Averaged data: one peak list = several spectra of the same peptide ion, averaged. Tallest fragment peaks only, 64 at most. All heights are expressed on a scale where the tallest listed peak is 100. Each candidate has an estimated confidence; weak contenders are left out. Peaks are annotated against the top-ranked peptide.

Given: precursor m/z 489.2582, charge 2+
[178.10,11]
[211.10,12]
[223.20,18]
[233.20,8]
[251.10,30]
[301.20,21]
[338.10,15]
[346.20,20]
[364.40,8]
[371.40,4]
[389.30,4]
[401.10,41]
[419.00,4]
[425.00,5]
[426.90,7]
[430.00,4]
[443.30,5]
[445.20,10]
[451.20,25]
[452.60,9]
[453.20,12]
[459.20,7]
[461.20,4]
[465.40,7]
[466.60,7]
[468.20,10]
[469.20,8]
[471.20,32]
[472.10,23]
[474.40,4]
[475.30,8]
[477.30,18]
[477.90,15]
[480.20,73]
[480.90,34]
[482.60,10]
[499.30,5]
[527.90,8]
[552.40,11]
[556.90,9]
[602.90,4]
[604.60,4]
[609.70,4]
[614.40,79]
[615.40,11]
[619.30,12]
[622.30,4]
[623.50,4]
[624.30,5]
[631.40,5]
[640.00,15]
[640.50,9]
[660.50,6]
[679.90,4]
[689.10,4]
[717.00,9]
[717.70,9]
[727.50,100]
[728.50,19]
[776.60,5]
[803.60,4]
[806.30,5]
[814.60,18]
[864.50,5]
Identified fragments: 223.20 is a2, 233.20 is b2-18, 251.10 is b2, 338.10 is y2, 346.20 is b3-18, 451.20 is y3, 480.20 is prec-18(2+), 499.30 is a4, 614.40 is y4, 615.40 is y4+i, 622.30 is b5-18, 640.50 is b5, 727.50 is y5, 728.50 is y5+i, 814.60 is y6
Call: YSLYLYR
Confidence: 0.99
Modifications: none
Formula: C48H68N10O12
Monoisotopic mass: 976.5018 Da
Share of listed intensity explained: 48%
Backbone bonds with an ion: 5 of 6
Organism: Schizosaccharomyces pombe
Residues the ladder does not order: Y6-R7

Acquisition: Organism(s): Schizosaccharomyces pombe. The spectra were recorded with CID fragmentation. Low-resolution MS/MS; allow 0.5 m/z on fragment masses.